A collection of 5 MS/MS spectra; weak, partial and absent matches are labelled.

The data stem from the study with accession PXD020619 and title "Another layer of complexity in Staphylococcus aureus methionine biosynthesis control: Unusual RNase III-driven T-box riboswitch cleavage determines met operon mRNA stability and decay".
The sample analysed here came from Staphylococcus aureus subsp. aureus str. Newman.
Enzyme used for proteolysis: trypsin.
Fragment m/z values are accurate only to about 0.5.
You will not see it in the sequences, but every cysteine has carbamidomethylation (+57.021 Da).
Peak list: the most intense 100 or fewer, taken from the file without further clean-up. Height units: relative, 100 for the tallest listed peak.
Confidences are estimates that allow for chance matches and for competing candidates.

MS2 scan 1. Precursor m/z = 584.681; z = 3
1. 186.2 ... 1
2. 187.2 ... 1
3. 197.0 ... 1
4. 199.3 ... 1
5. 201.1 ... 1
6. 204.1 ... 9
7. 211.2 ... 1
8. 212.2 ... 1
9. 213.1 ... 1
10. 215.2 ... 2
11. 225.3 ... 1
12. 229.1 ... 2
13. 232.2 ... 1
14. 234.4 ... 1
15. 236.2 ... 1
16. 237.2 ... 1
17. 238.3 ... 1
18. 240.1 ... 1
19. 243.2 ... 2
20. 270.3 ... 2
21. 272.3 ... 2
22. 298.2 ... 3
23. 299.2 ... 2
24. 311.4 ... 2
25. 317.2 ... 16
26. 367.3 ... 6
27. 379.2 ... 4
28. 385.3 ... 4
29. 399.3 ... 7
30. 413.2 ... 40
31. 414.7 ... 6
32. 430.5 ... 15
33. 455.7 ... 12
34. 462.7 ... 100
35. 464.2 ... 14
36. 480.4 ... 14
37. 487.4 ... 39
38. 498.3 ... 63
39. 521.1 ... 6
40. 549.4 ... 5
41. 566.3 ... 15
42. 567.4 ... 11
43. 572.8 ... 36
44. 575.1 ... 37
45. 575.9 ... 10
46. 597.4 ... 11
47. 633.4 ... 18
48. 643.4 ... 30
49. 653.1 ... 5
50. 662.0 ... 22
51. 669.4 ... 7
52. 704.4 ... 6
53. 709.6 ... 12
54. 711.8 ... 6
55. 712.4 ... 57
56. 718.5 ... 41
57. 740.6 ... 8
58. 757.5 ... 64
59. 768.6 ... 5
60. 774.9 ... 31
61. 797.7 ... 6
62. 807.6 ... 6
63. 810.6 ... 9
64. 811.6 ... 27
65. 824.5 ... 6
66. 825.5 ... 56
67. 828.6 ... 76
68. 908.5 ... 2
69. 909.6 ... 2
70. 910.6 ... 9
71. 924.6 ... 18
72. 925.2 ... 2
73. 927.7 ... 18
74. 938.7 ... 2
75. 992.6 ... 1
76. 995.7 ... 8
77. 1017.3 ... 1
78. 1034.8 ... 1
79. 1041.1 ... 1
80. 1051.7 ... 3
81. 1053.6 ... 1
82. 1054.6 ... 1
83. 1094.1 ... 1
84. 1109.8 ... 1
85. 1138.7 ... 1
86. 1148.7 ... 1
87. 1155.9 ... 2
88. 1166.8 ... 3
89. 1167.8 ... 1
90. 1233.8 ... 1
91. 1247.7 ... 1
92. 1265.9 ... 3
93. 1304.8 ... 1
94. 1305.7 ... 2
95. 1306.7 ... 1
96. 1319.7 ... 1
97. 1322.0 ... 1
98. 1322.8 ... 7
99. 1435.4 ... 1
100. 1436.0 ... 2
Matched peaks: y2 at 204.1 | y3 at 317.2 | y4 at 430.5 | y5 at 487.4 | y7 at 643.4 | y8 at 757.5 | y8^2+ at 379.2 | y9 at 828.6 | y9^2+ at 414.7 | y10 at 927.7 | y10^2+ at 464.2 | y11^2+ at 521.1 | b3 at 298.2 | b4 at 385.3 | b6 at 597.4 | b7 at 712.4 | b8 at 825.5 | b9 at 924.6 | b9^2+ at 462.7 | b10 at 995.7 | b12 at 1166.8 | b13 at 1265.9 | b13^2+ at 633.4 | b14 at 1322.8 | b14^2+ at 662.0 | b15 at 1436.0 | b15^2+ at 718.5 | b16^2+ at 774.9 | y8-17 at 740.6 | y9-17 at 811.6 | y10-17 at 910.6 | b4-18 at 367.3 | b5-18 at 480.4 | b12-18^2+ at 575.1 | b14-18^2+ at 653.1 | b15-18^2+ at 709.6 | b5 or b10^2+ at 498.3 | b12 iso1 at 1167.8
Candidate peptides:
1. [Delta:H(2)C(2)]-LGTSIVDIVANGVGLLGK (high, 85%)
2. another sequence or form (very low, 15%)

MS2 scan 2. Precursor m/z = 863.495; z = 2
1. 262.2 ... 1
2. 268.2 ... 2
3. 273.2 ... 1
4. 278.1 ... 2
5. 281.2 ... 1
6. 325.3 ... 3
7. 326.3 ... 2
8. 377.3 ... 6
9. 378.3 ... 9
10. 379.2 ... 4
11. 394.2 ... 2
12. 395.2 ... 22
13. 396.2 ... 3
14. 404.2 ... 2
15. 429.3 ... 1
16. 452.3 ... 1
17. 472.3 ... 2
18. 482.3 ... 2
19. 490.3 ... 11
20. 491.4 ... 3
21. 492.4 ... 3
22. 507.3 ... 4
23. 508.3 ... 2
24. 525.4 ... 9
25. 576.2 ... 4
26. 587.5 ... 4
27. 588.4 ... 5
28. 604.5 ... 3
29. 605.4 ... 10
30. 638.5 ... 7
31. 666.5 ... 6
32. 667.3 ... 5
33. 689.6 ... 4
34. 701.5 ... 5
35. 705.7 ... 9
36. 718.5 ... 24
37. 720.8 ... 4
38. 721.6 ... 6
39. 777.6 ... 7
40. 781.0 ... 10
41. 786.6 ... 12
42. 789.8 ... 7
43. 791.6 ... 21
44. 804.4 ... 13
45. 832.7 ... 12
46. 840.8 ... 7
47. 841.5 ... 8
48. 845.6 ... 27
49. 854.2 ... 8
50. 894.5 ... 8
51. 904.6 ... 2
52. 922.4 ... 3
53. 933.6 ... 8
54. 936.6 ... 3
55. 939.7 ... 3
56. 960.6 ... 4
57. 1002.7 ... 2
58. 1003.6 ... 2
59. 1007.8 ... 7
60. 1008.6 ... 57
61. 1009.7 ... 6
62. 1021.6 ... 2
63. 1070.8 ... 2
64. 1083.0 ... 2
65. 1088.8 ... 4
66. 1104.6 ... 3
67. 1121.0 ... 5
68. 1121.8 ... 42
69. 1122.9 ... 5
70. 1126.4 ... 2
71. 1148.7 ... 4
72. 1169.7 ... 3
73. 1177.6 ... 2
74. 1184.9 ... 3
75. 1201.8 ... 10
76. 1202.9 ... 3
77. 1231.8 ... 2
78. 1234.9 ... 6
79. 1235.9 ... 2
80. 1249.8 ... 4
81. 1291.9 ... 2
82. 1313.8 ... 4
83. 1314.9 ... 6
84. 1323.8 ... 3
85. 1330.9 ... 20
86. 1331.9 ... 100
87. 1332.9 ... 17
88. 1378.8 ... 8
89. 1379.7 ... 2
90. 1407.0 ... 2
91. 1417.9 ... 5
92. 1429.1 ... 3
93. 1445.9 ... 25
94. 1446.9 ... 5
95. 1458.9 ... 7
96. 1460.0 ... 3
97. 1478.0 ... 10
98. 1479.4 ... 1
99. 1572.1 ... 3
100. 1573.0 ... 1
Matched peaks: y2 at 268.2 | y4 at 525.4 | y5 at 638.5 | y7 at 894.5 | y8 at 1008.6 | y9 at 1121.8 | y10 at 1234.9 | y11 at 1331.9 | y12 at 1445.9 | y13^2+ at 791.6 | b3 at 281.2 | b4 at 395.2 | b5 at 492.4 | b6 at 605.4 | b7 at 718.5 | b8 at 832.7 | b9 at 960.6 | b10 at 1088.8 | b11 at 1201.8 | b12 at 1330.9 | b13 at 1458.9 | b14^2+ at 786.6 | y4-18 at 507.3 | y9-17 at 1104.6 | y11-17 at 1314.9 | b4-18 at 377.3 | b4-17 at 378.3 | b6-18 at 587.5 | b6-17 at 588.4 | b7-17 at 701.5 | b4 iso1 at 396.2 | y8 iso1 at 1009.7 | y9 iso1 at 1122.9 | b11 iso1 at 1202.9 | y10 iso1 at 1235.9 | y11 iso1 at 1332.9 | y12 iso1 at 1446.9 | b13 iso1 at 1460.0
Candidate peptides:
1. SGK[Label:13C(6)15N(2)]NPIINQQIEQLK[Label:13C(6)15N(2)] (very high, 99%)

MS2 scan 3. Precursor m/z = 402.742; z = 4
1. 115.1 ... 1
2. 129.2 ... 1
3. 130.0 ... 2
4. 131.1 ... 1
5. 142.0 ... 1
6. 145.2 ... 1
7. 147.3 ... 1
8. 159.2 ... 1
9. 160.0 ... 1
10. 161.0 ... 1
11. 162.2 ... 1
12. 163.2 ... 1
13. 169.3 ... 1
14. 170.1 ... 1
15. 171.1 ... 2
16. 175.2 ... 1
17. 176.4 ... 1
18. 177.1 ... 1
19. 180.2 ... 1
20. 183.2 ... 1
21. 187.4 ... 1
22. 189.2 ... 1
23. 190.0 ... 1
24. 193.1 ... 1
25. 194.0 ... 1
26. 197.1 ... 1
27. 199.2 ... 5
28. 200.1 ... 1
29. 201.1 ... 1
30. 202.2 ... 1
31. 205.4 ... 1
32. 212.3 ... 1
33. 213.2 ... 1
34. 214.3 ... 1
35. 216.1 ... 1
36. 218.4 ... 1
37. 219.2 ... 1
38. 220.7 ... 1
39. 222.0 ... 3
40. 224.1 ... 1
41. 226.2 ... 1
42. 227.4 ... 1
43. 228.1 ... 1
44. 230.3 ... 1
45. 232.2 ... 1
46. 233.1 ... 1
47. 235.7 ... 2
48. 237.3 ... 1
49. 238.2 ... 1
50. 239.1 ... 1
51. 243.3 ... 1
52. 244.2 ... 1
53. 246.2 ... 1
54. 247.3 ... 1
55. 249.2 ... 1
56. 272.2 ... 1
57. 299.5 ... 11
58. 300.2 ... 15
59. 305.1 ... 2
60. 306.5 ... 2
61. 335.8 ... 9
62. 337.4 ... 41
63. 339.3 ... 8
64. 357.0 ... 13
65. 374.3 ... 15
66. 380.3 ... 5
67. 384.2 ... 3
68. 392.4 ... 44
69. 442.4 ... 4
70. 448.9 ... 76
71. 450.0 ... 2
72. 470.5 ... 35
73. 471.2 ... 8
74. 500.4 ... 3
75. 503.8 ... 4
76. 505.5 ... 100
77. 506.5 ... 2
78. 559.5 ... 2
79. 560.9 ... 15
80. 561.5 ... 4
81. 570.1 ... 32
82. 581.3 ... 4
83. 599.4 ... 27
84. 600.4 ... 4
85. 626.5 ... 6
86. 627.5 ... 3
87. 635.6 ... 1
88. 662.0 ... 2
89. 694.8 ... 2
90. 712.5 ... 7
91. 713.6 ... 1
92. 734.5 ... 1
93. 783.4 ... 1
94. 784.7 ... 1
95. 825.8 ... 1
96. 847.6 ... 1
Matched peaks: y5^2+ at 335.8 | y6^2+ at 392.4 | y7^2+ at 448.9 | y7^3+ at 299.5 | y8^2+ at 505.5 | y8^3+ at 337.4 | y9^2+ at 570.1 | y9^3+ at 380.3 | y10^2+ at 626.5 | y13^3+ at 503.8 | b2 at 199.2 | b5^2+ at 235.7 | b6 at 599.4 | b7 at 712.5 | b7^2+ at 357.0 | y9-18^2+ at 560.9 | y9-18^3+ at 374.3 | b4-18 at 339.3 | b6-18 at 581.3 | a2 at 171.1 | a5 at 442.4 | b6 iso1 at 600.4 | b7 iso1 at 713.6
Candidate peptides:
1. VVSALEIILTEHRK (very high, 99%)

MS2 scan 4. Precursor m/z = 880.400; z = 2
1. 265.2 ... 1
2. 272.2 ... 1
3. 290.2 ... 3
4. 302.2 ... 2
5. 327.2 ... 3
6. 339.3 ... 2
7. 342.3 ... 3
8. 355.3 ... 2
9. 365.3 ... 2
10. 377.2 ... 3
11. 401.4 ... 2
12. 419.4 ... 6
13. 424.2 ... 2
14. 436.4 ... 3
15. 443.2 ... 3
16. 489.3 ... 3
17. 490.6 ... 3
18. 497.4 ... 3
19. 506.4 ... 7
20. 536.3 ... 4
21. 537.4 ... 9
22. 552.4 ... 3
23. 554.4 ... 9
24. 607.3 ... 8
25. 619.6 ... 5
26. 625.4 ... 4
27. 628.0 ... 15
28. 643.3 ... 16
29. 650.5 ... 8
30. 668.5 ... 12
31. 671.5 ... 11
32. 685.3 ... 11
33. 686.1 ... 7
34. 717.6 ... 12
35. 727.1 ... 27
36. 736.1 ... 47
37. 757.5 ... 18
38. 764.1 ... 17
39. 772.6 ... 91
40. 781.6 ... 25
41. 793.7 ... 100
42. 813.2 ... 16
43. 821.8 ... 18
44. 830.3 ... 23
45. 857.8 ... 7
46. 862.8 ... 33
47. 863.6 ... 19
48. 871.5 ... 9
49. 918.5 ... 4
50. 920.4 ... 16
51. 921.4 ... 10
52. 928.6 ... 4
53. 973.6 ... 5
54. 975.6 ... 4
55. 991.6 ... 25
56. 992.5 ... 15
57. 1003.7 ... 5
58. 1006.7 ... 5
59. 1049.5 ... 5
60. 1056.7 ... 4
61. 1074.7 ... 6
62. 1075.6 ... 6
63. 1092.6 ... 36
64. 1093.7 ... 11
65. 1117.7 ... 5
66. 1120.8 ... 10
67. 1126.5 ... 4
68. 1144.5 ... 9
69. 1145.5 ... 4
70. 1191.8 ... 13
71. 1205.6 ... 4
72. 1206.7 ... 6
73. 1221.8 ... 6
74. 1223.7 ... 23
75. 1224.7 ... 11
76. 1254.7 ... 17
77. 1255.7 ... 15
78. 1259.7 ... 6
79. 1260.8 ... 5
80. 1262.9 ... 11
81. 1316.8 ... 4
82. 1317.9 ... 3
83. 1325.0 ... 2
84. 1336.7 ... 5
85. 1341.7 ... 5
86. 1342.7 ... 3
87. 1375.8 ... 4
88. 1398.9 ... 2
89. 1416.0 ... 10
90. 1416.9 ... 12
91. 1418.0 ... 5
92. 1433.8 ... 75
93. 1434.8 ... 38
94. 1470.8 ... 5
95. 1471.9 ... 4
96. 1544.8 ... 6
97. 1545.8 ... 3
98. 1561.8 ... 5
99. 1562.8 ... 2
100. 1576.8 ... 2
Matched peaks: y3 at 290.2 | y4 at 419.4 | y5 at 506.4 | y6 at 643.3 | y7 at 757.5 | y8 at 920.4 | y9 at 991.6 | y10 at 1092.6 | y11 at 1223.7 | y12 at 1336.7 | y13 at 1433.8 | y13^2+ at 717.6 | y14 at 1561.8 | y14^2+ at 781.6 | y15^2+ at 830.3 | b3 at 327.2 | b5 at 537.4 | b6 at 668.5 | b9 at 1003.7 | b10 at 1117.7 | b11 at 1254.7 | b11^2+ at 628.0 | b12 at 1341.7 | b12^2+ at 671.5 | b13 at 1470.8 | b13^2+ at 736.1 | b14^2+ at 793.7 | y3-18 at 272.2 | y5-17 at 489.3 | y6-18 at 625.4 | y9-18 at 973.6 | y10-17 at 1075.6 | y11-18 at 1205.6 | y11-17 at 1206.7 | y14-17 at 1544.8 | y14-18^2+ at 772.6 | b6-18 at 650.5 | a9 at 975.6 | prec-18^2+ at 871.5 | y8 iso1 at 921.4 | y9 iso1 at 992.5 | y10 iso1 at 1093.7 | y11 iso1 at 1224.7 | b11 iso1 at 1255.7 | b12 iso1 at 1342.7 | y13 iso1 at 1434.8 | b13 iso1 at 1471.9 | y14-17 iso1 at 1545.8 | y14 iso1 at 1562.8
Candidate peptides:
1. TPQPIMTAYNHSEN[Deamidated]GV (very high, 98%)

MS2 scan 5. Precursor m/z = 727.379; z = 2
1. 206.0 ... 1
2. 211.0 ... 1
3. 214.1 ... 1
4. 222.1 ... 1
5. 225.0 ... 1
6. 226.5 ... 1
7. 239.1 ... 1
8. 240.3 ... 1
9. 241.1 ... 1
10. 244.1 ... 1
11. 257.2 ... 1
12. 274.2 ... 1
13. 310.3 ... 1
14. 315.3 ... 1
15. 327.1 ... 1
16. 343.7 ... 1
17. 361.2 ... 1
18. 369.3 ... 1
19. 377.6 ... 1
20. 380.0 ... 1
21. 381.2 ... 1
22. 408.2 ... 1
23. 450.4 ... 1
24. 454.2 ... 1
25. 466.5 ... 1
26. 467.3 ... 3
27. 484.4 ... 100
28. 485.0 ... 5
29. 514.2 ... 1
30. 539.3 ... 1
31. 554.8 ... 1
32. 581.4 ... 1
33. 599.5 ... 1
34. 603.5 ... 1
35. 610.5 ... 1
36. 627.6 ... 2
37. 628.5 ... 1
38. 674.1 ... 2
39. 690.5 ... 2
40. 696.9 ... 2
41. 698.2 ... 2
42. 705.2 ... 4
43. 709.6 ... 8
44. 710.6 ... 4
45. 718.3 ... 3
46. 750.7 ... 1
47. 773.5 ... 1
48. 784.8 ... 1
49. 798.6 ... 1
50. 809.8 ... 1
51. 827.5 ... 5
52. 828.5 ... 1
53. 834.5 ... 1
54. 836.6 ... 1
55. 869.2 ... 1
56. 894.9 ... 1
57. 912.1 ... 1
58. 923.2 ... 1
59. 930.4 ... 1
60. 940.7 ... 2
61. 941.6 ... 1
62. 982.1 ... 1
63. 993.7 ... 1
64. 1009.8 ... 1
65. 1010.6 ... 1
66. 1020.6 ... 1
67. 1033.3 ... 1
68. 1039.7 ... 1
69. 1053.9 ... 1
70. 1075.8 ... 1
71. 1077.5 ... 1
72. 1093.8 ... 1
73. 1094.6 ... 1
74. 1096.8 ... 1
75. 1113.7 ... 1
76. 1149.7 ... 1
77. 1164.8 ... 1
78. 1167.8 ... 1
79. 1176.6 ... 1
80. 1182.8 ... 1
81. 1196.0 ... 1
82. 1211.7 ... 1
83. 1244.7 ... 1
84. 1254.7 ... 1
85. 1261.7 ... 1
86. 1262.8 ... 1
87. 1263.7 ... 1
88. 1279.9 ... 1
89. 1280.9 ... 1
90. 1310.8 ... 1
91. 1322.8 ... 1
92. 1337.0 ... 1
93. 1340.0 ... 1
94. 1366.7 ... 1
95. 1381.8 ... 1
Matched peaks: y6 at 690.5 | y7 at 827.5 | y8 at 940.7 | y7 iso1 at 828.5 | y8 iso1 at 941.6
Candidate peptides:
1. AQSNLIHSNKADR (moderate, 80%)
2. another sequence or form (very low, 20%)